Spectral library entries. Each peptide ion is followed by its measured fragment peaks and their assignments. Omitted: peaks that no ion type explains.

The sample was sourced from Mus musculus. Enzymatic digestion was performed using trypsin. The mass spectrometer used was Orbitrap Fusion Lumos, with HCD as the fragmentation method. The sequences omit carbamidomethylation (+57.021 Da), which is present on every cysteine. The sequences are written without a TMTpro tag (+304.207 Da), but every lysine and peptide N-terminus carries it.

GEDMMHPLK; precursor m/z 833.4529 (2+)
110.071 68 H immonium
305.215 140 tag ion
451.320 341 y1
491.280 62 b2
564.404 84 y2
606.305 264 b3
661.457 999 y3
737.345 315 b4
780.505 65 y4-H2O
798.515 79 y4
840.394 136 a5
868.385 475 b5
977.447 221 a6
1005.447 472 b6
1060.605 65 y6
Certainty: secure, 99%

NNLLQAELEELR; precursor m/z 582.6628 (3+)
101.071 53 Q immonium
175.119 112 y1
215.138 81 int(EL-CO)
243.134 70 int(EL)
288.203 152 y2
305.214 70 tag ion
417.246 107 y3
419.258 160 b1
505.305 103 a2
533.301 999 b2
546.288 152 y4
618.390 163 a3
646.385 563 b3
659.374 204 y5
759.472 169 b4
788.411 130 y6
859.452 346 y7
970.491 175 y8-NH3
987.514 252 y8
1100.598 103 y9
Certainty: secure, 99%

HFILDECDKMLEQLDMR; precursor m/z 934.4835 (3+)
110.071 88 H immonium
175.119 180 y1
289.134 54 y2-NH3
305.215 111 tag ion
306.160 999 y2
414.280 190 a1
442.274 368 b1
589.342 218 b2
662.332 113 y5
702.423 91 b3
734.404 85 y9++
791.374 77 y6
930.540 134 b5
1180.586 88 y16++
Certainty: secure, 99%